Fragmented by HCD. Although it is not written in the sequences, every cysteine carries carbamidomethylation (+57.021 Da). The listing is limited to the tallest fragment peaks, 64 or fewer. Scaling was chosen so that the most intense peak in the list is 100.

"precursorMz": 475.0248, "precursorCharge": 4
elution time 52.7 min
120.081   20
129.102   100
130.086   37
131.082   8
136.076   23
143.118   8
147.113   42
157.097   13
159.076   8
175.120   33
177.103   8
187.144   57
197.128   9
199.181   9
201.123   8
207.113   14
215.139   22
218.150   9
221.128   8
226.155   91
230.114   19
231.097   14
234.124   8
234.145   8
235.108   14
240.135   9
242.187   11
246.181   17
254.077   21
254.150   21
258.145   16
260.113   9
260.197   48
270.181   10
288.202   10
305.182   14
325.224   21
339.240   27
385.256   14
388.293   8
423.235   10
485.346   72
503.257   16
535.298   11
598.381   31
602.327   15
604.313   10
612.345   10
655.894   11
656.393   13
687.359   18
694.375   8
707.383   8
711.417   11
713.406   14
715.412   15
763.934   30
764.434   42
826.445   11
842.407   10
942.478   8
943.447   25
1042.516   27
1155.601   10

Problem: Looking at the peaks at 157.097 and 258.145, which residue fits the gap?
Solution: Spacing 101.048 -> threonine (T), residue mass 101.048.

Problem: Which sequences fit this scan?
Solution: VGTITDDVRVQEVPKLK
Probability correct: 0.99

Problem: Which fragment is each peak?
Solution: 147.113 -> y1 +K, 260.197 -> y2 +L, 388.293 -> y3 +K, 485.346 -> y4 +P, 598.381 -> y10++, 655.894 -> y11++ +D, 713.406 -> y12++ +D, 763.934 -> y13++ +T, 157.097 -> b2 +VG, 258.145 -> b3 +T, 130.086 -> y1-NH3, 242.187 -> y2-H2O, 240.135 -> b3-H2O, 129.102 -> a2, 325.224 -> internal-VPK, 339.240 -> internal-PKL, 656.393 -> y11++ isotope, 764.434 -> y13++ isotope

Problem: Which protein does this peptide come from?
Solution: Large ribosomal subunit protein eL18 (RPL18, Q07020), residues 83 to 99.

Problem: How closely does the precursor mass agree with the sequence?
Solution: Compared with the calculated m/z (475.0243), the error amounts to +1.1 ppm.

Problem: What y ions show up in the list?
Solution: y1, y2, y3, y4, y10, y11, y12 and y13.

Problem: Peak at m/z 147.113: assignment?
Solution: The peak at m/z 147.113 is assigned to y1, which represents the last residue (K), charge 1+.